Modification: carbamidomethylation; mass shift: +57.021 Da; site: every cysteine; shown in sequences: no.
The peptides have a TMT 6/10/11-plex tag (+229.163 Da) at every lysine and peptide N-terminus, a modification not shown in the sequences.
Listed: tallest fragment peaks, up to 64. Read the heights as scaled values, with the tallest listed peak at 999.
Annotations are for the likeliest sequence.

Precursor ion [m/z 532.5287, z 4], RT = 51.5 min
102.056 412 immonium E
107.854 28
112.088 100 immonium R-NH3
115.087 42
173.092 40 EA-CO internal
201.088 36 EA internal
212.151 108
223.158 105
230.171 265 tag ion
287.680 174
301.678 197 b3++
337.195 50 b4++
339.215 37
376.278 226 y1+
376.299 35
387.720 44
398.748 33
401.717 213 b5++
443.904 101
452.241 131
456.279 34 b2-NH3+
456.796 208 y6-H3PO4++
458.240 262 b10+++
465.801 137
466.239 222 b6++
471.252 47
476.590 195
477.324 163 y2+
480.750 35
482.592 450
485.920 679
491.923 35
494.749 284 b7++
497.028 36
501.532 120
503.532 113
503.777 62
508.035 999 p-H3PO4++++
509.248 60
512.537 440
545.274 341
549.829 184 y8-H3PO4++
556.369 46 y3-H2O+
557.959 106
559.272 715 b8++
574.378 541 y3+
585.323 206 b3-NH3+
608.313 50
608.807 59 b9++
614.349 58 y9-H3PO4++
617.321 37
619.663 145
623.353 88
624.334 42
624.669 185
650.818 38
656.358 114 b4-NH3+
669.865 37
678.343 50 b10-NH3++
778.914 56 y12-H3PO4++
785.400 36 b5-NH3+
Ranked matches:
  RSEAEEGEVRT[Phospho]PTK [0.99]
Formula: C80[13C]8H150N23[15N]2O33P
Precursor error: +3.9 ppm
Intensity explained: 57%
Bonds covered: 11 of 13
From protein: Band 4.1-like protein 1 (Epb41l1, Q9Z2H5)
Position in protein: 465-478
Protein's organism: Mus musculus
Precursor neutral mass: 2126.086 Da

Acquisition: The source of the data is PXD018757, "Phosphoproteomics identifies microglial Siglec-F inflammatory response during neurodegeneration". The biological material was derived from Mus musculus. Sample conditions: method: TMT labelled, phosphopeptide enrichment, LC-MS/MS. Proteolysis was carried out with trypsin. Dissociation method: HCD.